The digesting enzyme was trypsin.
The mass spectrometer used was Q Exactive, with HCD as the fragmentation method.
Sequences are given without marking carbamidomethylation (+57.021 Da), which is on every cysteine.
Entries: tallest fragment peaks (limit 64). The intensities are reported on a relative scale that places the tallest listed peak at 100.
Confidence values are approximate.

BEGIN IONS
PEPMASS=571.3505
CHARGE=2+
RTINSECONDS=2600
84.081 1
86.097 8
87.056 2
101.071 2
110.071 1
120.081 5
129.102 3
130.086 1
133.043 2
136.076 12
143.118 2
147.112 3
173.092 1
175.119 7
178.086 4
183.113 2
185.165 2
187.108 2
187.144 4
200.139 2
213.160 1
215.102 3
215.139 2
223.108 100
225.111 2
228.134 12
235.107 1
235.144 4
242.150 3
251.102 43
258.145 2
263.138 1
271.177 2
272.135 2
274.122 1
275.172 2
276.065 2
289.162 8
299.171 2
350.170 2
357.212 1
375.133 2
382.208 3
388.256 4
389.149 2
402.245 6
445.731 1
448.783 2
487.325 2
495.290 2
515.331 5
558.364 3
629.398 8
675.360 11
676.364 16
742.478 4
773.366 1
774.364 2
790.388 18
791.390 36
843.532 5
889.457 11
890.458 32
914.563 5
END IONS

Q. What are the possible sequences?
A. AGVATLAAVIQK (99%)

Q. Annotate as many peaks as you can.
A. 147.11 (y1 +K), 275.17 (y2 +Q), 388.26 (y3 +I), 487.33 (y4 +V), 558.36 (y5 +A), 629.40 (y6 +A), 742.48 (y7 +L), 843.53 (y8 +T), 914.56 (y9 +A), 228.13 (b3 +AGV), 299.17 (b4 +A), 129.10 (y1-H2O), 130.09 (y1-NH3), 258.15 (y2-NH3), 448.78 (y9-H2O^2), 382.21 (b5-H2O), 495.29 (b6-H2O), 101.07 (a2), 200.14 (a3), 271.18 (a4), 84.08 (imm(K-NH3)), 86.10 (imm(L/I))